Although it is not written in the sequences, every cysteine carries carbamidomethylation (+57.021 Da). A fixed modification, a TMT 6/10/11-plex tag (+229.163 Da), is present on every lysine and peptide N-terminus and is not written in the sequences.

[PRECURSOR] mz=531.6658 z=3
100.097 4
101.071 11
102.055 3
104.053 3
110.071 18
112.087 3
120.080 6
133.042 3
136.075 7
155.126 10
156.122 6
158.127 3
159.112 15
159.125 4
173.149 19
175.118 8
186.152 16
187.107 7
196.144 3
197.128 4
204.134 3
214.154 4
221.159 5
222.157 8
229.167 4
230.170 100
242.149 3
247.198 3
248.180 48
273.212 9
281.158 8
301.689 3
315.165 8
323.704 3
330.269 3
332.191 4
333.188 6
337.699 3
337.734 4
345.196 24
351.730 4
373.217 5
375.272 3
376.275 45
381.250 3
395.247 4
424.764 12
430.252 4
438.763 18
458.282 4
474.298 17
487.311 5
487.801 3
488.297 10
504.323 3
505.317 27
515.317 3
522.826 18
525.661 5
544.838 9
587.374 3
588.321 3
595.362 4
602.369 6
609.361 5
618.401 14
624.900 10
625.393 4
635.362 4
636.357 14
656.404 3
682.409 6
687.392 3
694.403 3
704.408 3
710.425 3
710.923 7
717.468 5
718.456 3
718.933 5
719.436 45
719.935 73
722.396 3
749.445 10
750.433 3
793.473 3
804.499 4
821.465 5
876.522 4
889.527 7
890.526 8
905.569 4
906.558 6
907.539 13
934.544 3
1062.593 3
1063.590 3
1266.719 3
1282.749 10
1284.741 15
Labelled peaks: y1+ (376.275) | y2+ (505.317) | y3+ (618.401) | y4+ (717.468) | y5+ (804.499) | y7++ (624.900) | b1+ (345.196) | b2++ (351.730) | b3++ (395.247) | b4+ (876.522) | b4++ (438.763) | b5++ (488.297) | b6++ (544.838) | b7++ (609.361) | y2-H2O+ (487.311) | b4-NH3++ (430.252) | prec-H2O+++ (525.661) | imm. E (102.055) | intact tag (230.170)
Putative IDs:
1. DKSSVLEK | 99%
Modifications: only the fixed ones; Theoretical neutral mass: 1591.9754 Da; Matched intensity: 32%; Bonds covered: 7 of 7; Protein: Protein HP-20 homolog (Q2KIT0); Position in protein: 134-141; Precursor neutral mass: 1591.976 Da; Order taken from the database: none

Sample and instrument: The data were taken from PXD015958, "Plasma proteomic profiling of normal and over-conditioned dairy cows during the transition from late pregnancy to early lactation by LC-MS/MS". organism=Bos taurus. Sample conditions: strain: Holstein; material: blood plasma. Digestion of the proteins employed trypsin. Data were collected on Q Exactive Plus.